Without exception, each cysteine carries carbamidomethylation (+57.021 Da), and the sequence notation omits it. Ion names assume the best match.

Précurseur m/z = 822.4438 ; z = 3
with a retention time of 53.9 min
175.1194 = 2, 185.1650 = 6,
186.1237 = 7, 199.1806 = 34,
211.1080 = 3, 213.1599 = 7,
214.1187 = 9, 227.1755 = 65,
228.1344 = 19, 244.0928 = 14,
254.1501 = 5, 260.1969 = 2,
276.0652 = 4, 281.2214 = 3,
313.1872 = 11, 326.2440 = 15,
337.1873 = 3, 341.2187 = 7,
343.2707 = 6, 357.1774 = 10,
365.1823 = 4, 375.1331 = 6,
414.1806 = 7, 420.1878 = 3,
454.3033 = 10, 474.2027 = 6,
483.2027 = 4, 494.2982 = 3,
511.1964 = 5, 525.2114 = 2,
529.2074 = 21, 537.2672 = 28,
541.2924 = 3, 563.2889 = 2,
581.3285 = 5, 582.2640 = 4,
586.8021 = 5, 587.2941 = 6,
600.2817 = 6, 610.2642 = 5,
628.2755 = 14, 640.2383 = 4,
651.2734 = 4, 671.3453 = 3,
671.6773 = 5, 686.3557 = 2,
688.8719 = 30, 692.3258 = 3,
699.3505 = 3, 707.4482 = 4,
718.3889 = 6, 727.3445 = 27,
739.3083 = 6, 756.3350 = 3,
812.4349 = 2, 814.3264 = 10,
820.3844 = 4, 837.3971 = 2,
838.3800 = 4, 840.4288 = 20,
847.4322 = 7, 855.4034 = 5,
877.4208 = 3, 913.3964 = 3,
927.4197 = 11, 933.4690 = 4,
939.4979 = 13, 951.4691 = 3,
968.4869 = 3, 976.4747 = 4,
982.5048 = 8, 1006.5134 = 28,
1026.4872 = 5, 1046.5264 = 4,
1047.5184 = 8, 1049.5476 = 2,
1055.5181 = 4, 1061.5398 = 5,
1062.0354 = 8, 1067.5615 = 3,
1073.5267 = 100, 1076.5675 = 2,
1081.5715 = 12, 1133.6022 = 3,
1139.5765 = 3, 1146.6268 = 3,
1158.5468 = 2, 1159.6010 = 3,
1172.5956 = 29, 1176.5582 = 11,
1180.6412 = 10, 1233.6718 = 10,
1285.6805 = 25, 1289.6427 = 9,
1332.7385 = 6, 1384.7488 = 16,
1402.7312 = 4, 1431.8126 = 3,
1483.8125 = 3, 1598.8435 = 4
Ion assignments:
  185.1650 internal LV-CO
  199.1806 a(2)
  213.1599 internal LV
  227.1755 b(2)
  228.1344 internal VQ
  254.1501 internal PGV
  260.1969 y(2)
  276.0652 internal CD
  326.2440 b(3)
  341.2187 internal LVQ
  375.1331 internal VCD
  414.1806 internal PGVC
  454.3033 b(4)
  474.2027 internal VCDV
  494.2982 y(4)
  529.2074 internal PGVCD
  537.2672 y(9)^2
  581.3285 y(5)
  586.8021 y(10)^2
  587.2941 y(10)^2 13C
  628.2755 internal PGVCDV
  651.2734 internal PEEHSA
  707.4482 b(7)
  718.3889 y(6)
  847.4322 y(7)
  976.4747 y(8)
  982.5048 b(9)
  1006.5134 y(18)^2
  1055.5181 y(9)-H2O
  1061.5398 y(19)-H2O^2
  1062.0354 y(19)-NH3^2
  1073.5267 y(9)
  1081.5715 b(10)
  1172.5956 y(10)
  1180.6412 b(11)
  1285.6805 y(11)
  1384.7488 y(12)
  1483.8125 y(13)
  1598.8435 y(14)
Candidate peptides: {"ILVQPGVCDVVIVPEEHSAYIK": "99%"}
PTMs: only the fixed ones; Theoretical neutral mass: 2464.3036 Da; Mass error: +2.4 ppm; Cleavages seen: 16 of 21; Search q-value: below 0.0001; Observed mass: 2464.310 Da
Probably co-isolated: DQLLENLQEGMEVK/2 at m/z 823.41, with b(2) 244.0928, b(3) 357.1774, y(5) 563.2889, y(6) 692.3258, y(7) 820.3844, y(8) 933.4690, y(9) 1047.5184, y(10) 1176.5582, y(11) 1289.6427, y(12) 1402.7312

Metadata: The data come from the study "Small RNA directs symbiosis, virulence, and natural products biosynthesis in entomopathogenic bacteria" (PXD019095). Taxonomy: Photorhabdus laumondii. Enzyme: trypsin. Acquired on Q Exactive.